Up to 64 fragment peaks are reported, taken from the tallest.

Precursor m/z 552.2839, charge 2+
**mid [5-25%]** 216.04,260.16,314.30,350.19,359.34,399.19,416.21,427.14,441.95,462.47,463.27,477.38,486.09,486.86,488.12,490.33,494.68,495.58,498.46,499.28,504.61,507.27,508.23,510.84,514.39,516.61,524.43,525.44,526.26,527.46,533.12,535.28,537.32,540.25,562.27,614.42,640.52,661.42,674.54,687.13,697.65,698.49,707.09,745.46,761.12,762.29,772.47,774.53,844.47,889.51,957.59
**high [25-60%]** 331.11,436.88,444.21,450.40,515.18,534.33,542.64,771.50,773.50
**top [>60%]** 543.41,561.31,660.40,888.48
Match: TNDLVADQ(deam)VK - probable, 95%
PTMs: deamidation on Q8; Backbone bonds with an ion: 6 of 9; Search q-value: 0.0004; Organism: Bacillus subtilis
Assigned peaks: 216.04 (b2) | 331.11 (b3) | 416.21 (a4) | 427.14 (b4-NH3) | 444.21 (b4) | 490.33 (y4) | 543.41 (precursor-H2O++) | 561.31 (y5) | 562.27 (y5 13C) | 614.42 (b6) | 660.40 (y6) | 661.42 (y6 13C) | 773.50 (y7) | 774.53 (y7 13C) | 888.48 (y8) | 889.51 (y8 13C) | 957.59 (b9)

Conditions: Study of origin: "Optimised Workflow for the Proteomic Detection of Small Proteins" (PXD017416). Species sampled: Bacillus subtilis subsp. subtilis str. 168. Conditions of this sample: strain: 168 trp+; material: cells (intracellular proteins); extract: Lys-C digest; method: LTQ Orbitrap Elite, CID. The spectra were recorded with CID fragmentation. Fragment m/z values are accurate only to about 0.5.